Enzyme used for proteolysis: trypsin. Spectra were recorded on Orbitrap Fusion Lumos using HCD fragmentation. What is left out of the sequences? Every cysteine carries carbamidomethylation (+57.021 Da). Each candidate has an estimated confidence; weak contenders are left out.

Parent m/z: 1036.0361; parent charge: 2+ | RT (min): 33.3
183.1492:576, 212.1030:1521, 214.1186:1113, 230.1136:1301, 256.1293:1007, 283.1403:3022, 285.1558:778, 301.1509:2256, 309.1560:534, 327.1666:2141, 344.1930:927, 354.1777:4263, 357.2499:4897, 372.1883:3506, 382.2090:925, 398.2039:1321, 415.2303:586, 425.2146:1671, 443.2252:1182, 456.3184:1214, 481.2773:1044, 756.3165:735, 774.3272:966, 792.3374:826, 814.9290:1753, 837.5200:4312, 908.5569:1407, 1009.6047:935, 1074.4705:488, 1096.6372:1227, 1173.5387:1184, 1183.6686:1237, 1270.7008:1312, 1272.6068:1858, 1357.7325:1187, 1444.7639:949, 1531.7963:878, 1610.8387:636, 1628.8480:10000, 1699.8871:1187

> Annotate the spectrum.
357.2499 is y3, 456.3184 is y4, 837.5200 is y8, 908.5569 is y9, 1009.6047 is y10, 1096.6372 is y11, 1183.6686 is y12, 1270.7008 is y13, 1357.7325 is y14, 1444.7639 is y15, 1531.7963 is y16, 1628.8480 is y17, 814.9290 is y17^2+, 1699.8871 is y18, 230.1136 is b3, 301.1509 is b4, 372.1883 is b5, 443.2252 is b6, 1610.8387 is y17-H2O, 212.1030 is b3-H2O, 283.1403 is b4-H2O, 354.1777 is b5-H2O, 425.2146 is b6-H2O, 344.1930 is a5, 415.2303 is a6, 214.1186 is int. NV, 256.1293 is int. APS, 285.1558 is int. ANV, 327.1666 is int. AAPS, 382.2090 is int. PANV, 481.2773 is int. PANVV

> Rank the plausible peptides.
ASAAAAPSSSSSSTAPANVVPIK (prob. 99%)

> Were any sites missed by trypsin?
There are none.

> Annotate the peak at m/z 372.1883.
Peak at m/z 372.1883, assigned b5: the first 5 residues (ASAAA), charge 1+.

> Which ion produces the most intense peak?
The ion at m/z 1628.8480 is y17, corresponding to the last 17 residues (PSSSSSSTAPANVVPIK), charge 1+.

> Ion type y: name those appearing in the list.
y3, y4, y8, y9, y10, y11, y12, y13, y14, y15, y16, y17 and y18.